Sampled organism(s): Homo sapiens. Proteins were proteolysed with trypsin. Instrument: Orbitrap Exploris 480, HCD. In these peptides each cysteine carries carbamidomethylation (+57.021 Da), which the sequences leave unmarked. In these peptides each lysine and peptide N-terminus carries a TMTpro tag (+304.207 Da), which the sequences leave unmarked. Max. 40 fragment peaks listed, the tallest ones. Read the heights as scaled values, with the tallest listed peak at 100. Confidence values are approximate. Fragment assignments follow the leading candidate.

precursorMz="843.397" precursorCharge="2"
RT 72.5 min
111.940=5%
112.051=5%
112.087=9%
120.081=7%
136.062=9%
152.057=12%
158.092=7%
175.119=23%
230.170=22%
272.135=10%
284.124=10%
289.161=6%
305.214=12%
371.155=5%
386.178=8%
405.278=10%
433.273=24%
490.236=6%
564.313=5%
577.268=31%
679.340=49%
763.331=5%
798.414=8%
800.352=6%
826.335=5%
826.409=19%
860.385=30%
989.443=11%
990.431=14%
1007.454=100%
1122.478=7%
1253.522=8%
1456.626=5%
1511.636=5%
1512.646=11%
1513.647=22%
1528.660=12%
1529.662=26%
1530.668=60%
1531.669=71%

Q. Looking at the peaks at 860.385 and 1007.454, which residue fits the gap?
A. gap=147.069; residue=phenylalanine (F); residue mass=147.068

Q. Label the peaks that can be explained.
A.
| m/z | ion |
|---|---|
| 175.119 | y1+ +R |
| 289.161 | y2+ +N |
| 490.236 | y4+ +SN |
| 577.268 | y5+ +S |
| 763.331 | y7+ +GE |
| 860.385 | y8+ +P |
| 1007.454 | y9+ +F |
| 1122.478 | y10+ +D |
| 1253.522 | y11+ +M |
| 433.273 | b1+ +Q |
| 564.313 | b2+ +M |
| 679.340 | b3+ +D |
| 826.409 | b4+ +F |
| 158.092 | y1-NH3+ |
| 272.135 | y2-NH3+ |
| 386.178 | y3-NH3+ |
| 989.443 | y9-H2O+ |
| 990.431 | y9-NH3+ |
| 405.278 | a1+ |
| 798.414 | a4+ |
| 284.124 | int. PGE |
| 371.155 | int. PGES |
| 112.087 | imm R-NH3 |
| 120.081 | imm F |
| 305.214 | cleaved tag |

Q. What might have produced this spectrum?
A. QMDFPGESSNNR
Est. probability: 0.99
Runners-up: -

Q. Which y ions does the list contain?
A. y1, y2, y4, y5, y7, y8, y9, y10 and y11.